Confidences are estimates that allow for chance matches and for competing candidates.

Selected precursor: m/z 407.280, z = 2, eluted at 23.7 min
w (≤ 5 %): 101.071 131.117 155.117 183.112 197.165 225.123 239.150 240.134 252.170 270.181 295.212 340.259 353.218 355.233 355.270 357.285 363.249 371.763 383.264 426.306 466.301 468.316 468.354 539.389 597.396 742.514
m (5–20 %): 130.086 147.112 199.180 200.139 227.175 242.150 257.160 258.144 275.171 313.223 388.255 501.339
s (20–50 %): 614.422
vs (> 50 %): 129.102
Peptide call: AKLLLQK
Probability correct: 0.35
Runners-up: AKIIIQK (0.30); AKILLQK (0.30)
Observed mass: 812.545 Da
Peak labels (top candidate): {"101.071": "Imm-Q", "129.102": "y1-H2O", "130.086": "y1-NH3", "147.112": "y1", "183.112": "b2-NH3", "199.180": "int(LL-CO)", "200.139": "b2", "227.175": "int(LL)", "242.150": "int(LQ)", "257.160": "y2-H2O", "258.144": "y2-NH3", "275.171": "y2", "295.212": "b3-H2O", "313.223": "b3", "340.259": "int(LLL)", "355.233": "int(LLQ)", "355.270": "int(KLL)", "363.249": "y6-NH3++", "371.763": "y6++", "388.255": "y3", "426.306": "b4", "468.316": "int(LLLQ)", "468.354": "int(KLLL)", "501.339": "y4", "539.389": "b5", "597.396": "y5-NH3", "614.422": "y5", "742.514": "y6"}

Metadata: Organism(s): Flavobacterium johnsoniae UW101. The sample: strain: UW101; extract: SDS-PAGE gel bands, trypsin digest. The peptides result from digestion with trypsin. Mass spectrometer used: Orbitrap Fusion Lumos.